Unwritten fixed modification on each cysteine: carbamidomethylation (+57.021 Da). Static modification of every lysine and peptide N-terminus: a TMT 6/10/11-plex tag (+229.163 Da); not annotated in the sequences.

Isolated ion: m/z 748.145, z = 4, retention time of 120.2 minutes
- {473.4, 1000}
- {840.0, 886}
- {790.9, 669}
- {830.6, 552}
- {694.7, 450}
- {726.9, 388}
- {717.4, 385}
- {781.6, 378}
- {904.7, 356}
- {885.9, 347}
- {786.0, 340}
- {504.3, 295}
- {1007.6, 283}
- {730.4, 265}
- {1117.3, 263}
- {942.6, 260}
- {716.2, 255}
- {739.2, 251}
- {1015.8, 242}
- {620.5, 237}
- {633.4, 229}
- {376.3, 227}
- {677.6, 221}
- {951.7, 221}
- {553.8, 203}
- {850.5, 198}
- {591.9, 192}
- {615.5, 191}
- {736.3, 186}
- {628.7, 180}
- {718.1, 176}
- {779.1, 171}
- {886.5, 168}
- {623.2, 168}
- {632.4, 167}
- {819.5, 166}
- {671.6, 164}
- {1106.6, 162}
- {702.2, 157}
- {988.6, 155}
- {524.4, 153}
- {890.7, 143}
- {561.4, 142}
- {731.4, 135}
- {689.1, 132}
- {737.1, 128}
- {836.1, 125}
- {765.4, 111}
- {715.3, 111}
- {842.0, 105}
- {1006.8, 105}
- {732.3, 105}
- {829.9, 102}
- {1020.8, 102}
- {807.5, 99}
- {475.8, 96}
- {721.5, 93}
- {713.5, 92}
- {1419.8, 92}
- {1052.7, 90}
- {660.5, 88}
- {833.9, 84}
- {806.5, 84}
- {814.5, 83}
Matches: {"SNAIFGMGVLAEHGGHPAQEHFPK": "secure"}
Calculated monoisotopic mass: 2988.5434 Da
Precursor neutral mass: 2988.551 Da
Order not fixed by the main ion series: S1-A3, F5-G6, P17-A18
Marked peaks: y1 = 376.3 | y2 = 473.4 | y3 = 620.5 | y5 = 886.5 | y8²⁺ = 591.9 | y9²⁺ = 660.5 | y10²⁺ = 689.1 | y11²⁺ = 717.4 | y12²⁺ = 786.0 | y12³⁺ = 524.4 | y13²⁺ = 850.5 | y14²⁺ = 885.9 | y15²⁺ = 942.6 | y17²⁺ = 1020.8 | y21³⁺ = 830.6 | b4 = 615.5 | b6 = 819.5 | b8 = 1007.6 | b9 = 1106.6 | b12 = 1419.8 | b13²⁺ = 779.1 | b14²⁺ = 807.5 | b15²⁺ = 836.1 | b16²⁺ = 904.7 | b18²⁺ = 988.6 | b19²⁺ = 1052.7 | b20²⁺ = 1117.3 | b21³⁺ = 790.9 | b22³⁺ = 840.0

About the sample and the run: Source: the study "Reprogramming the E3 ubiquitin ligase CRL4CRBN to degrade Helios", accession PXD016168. Sample source (organism): Homo sapiens. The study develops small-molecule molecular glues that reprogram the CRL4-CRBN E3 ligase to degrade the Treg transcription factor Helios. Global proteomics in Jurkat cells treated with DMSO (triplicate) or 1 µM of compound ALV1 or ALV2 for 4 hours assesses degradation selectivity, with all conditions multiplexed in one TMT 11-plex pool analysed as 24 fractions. Sample conditions: run type: fraction series; strain: Jurkat; material: cells; health: T-cell acute lymphoblastic leukemia cell line; time: 4 hours; tmt channels: vehicle (DMSO) x3, ALV1 1 µM, ALV2 1 µM; fraction: 14. The protein sample was treated with trypsin for digestion. Setup: Orbitrap Fusion Lumos, CID. MS2 resolution: low (0.5 m/z tolerance).